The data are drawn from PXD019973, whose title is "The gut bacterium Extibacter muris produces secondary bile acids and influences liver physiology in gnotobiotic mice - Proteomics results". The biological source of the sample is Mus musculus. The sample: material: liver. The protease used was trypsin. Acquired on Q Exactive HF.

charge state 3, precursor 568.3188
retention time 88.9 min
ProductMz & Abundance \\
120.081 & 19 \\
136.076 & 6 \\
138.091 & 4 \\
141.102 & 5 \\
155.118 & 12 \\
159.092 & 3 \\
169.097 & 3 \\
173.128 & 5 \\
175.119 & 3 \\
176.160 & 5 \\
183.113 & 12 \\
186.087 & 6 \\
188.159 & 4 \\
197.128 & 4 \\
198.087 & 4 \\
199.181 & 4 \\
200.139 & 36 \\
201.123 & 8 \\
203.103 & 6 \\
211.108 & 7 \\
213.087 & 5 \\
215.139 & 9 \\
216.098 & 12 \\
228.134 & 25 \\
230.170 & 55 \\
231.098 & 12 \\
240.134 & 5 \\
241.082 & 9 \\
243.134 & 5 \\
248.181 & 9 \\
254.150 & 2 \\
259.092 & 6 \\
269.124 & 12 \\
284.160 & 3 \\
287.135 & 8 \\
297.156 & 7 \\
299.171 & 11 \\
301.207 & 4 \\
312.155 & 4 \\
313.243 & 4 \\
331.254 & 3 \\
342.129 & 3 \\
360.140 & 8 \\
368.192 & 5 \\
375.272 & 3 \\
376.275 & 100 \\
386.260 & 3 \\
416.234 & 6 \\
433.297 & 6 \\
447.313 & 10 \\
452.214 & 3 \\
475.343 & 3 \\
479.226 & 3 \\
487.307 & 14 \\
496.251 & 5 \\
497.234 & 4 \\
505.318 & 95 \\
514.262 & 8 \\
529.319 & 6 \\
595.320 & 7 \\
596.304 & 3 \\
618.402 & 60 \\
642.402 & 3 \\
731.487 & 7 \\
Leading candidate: NLANTVTEEILEK(tmt), probability 99%
Mods: a TMT 6/10/11-plex tag on K13; Elemental formula: C71[13C]4H128N17[15N]O26; Calculated monoisotopic mass: 1701.9352 Da; Mass error: -0.4 ppm; Matched intensity: 78%; Bonds covered: 7 of 12; From protein: Heterogeneous nuclear ribonucleoprotein Q (Syncrip, Q7TMK9); Protein positions: 344-356; Species: Mus musculus; Observed mass: 1701.935 Da; Order taken from the database: N1-L2, N4-T5, V6-E9
Fragment ions: y1 = 376.275, y2 = 505.318, y3 = 618.402, intact tag = 230.170, a2 = 200.139, b2 = 228.134, y2-H2O = 487.307, int TV-H2O = 183.113, int NT = 216.098, int TE = 231.098, int ANT-H2O = 269.124, b3 = 299.171, int EI-CO = 215.139, int EE-H2O = 241.082, int ANT = 287.135, int TV = 201.123, b5 = 514.262, int TEE = 360.140, y4 = 731.487, b6-H2O = 595.320, b2-NH3 = 211.108, int EE = 259.092, int TE-CO = 203.103, int AN = 186.087, int EI = 243.134, b5-H2O = 496.251, int TV-CO = 173.128, int TE-H2O = 213.087, int NT-H2O = 198.087, b5-NH3 = 497.234, int TEE-H2O = 342.129, b6-NH3 = 596.304